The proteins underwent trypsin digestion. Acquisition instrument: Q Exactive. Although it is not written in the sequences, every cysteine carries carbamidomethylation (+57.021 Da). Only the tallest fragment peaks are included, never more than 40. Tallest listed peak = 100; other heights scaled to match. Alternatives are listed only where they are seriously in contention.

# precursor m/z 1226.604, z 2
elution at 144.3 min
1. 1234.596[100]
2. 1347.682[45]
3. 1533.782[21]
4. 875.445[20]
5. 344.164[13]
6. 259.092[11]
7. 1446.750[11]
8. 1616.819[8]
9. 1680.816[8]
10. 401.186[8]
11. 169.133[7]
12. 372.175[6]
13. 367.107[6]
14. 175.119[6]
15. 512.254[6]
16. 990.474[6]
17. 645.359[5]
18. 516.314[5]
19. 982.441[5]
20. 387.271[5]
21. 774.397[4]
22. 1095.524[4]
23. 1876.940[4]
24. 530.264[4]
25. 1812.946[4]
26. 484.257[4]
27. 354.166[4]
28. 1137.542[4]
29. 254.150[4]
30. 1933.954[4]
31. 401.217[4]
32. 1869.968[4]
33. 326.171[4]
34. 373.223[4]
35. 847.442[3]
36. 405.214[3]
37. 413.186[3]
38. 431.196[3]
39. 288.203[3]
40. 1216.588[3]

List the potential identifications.
EEIFGPVM(+15.99)SVLPFDTEEEVIR
Chance of being right: 0.99

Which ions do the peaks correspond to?
y1 (175.119); int(GPV) (254.150); b2 (259.092); y2 (288.203); int(PVM(+15.99)) (344.164); b3-H2O (354.166); b3 (372.175); y3 (387.271); int(GPVM(+15.99)) (401.186); int(FGPV) (401.217); int(PVM(+15.99)S) (431.196); y4 (516.314); int(PVM(+15.99)SV) (530.264); y5 (645.359); y6 (774.397); y7 (875.445); y8 (990.474); y9 (1137.542); y10-H2O (1216.588); y10 (1234.596); y11 (1347.682); y12 (1446.750); y13 (1533.782); y14-CH4SO (1616.819); y14 (1680.816); y16-CH4SO (1812.946); y17-CH4SO (1869.968); y16 (1876.940); y17 (1933.954)

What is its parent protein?
Aldehyde dehydrogenase 9 family, member A1a, tandem duplicate 2 (LOC127350611, A0A8P4JYZ5), residues 442 to 462.